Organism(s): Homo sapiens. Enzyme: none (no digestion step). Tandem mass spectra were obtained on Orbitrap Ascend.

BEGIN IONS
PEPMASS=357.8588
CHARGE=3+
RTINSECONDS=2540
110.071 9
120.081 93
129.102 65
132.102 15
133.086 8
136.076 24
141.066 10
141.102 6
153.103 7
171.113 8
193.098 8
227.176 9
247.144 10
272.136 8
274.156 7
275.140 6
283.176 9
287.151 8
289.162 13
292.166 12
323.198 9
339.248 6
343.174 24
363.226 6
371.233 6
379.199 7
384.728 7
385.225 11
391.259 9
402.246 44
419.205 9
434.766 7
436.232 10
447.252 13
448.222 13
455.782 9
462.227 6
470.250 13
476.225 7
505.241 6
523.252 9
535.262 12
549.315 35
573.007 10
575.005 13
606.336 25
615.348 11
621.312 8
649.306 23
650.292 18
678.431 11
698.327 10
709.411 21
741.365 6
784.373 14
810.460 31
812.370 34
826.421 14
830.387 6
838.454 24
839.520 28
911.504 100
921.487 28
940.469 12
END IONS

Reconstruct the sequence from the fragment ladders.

Precursor (3+) at m/z 357.8588: neutral mass 1070.555 Da.

y series, C-terminal end first, starting from the mass of water plus a proton (19.018):
y1 132.102: +113.084 = L/I
y3 402.246: +270.144 = tentatively N + R, order unknown
y4 549.315: +147.069 = F
y5 606.336: +57.021 = G
MH+ minus the last y ion: 465.23 = a stretch of undetermined residues

Beginning at a proton (1.007), read the b ions from the N-terminus:
b2 292.166: +291.159 = tentatively K + Y, order unknown
b3 379.199: +87.033 = S
b5 523.252: +144.053 = tentatively G + S, order unknown
b7 826.421: +303.169 = tentatively F + R, order unknown
b8 940.469: +114.048 = N
Whole peptide (MH+, less water) minus the last b ion: 113.08 = L/I

b 379.199 plus y 606.336 differs from the neutral mass plus two protons by 87.03 = S
b 826.421 plus y 402.246 differs from the neutral mass plus two protons by 156.10 = R

Putting the steps together: <gap 291.159>SSGFRNL. This is not a full sequence. L is written for L/I.

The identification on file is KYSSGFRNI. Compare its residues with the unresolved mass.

KY accounts for the 291.159 gap (calc. 291.158).
Calculated mass 1070.551 Da; observed 1070.555 Da.

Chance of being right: 0.99
What each peak is:
  132.102 y1 +I
  402.246 y3 +RN
  549.315 y4 +F
  606.336 y5 +G
  292.166 b2 +KY
  379.199 b3 +S
  523.252 b5 +SG
  826.421 b7 +FR
  940.469 b8 +N
  274.156 b2-18
  275.140 b2-17
  448.222 b4-18
  505.241 b5-18
  462.227 b8-17^2
  120.081 imm. F
  136.076 imm. Y